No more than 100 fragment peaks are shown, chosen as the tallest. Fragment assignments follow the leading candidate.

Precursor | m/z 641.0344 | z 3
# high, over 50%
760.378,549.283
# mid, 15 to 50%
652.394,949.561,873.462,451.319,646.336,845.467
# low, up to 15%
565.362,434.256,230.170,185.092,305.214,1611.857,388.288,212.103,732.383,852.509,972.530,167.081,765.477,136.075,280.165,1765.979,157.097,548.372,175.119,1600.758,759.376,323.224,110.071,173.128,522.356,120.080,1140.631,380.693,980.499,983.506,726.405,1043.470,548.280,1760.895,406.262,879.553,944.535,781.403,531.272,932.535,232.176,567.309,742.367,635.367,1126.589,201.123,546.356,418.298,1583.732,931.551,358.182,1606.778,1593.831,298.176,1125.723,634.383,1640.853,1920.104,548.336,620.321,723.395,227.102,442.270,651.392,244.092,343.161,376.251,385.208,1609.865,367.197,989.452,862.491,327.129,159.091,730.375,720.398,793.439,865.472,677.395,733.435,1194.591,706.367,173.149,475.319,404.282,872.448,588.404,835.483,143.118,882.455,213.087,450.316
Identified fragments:
157.097 → internal PS-CO
167.081 → internal PS-H2O
173.128 → internal SI-CO
185.092 → internal PS
201.123 → internal SI
212.103 → internal PN
213.087 → internal DP
280.165 → internal PSI-H2O
298.176 → internal PSI
305.214 → cleaved tag
327.129 → internal DPN
385.208 → internal PSIS
406.262 → a1
434.256 → b1
451.319 → y1
531.272 → b2-H2O
548.336 → y2-NH3
549.283 → b2
565.362 → y2
634.383 → y3-H2O
646.336 → b3
652.394 → y3
732.383 → a4
742.367 → b4-H2O
760.378 → b4
765.477 → y4
835.483 → y5-NH3
845.467 → a5
852.509 → y5
873.462 → b5
931.551 → y6-H2O
932.535 → y6-NH3
944.535 → a6
949.561 → y6
972.530 → b6
Plausible peptides:
1. (tmtpro)-EDPNLVPSISNK(tmtpro) (99%)
Modified residues: a TMTpro tag on the N-terminus and a TMTpro tag on K12 | Precursor mass error: +0.0 ppm | Share of listed intensity explained: 73% | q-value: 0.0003

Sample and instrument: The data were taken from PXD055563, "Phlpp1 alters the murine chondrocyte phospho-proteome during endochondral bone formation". Sample: Mus musculus. The study asks whether the phosphatases Phlpp1 and Phlpp2 regulate endochondral ossification and how their loss changes chondrocyte signaling. Chondrocytes from wild type, Phlpp1-/-, Phlpp2-/- and Phlpp1/2 double knockout mice were profiled by TMTpro-multiplexed total and phospho-proteomics, alongside transcriptomics. Sample conditions: material: chondrocytes; extract: total protein (unenriched); fraction: 01. Proteolysis: trypsin. What were the spectra measured on? Orbitrap Fusion Lumos.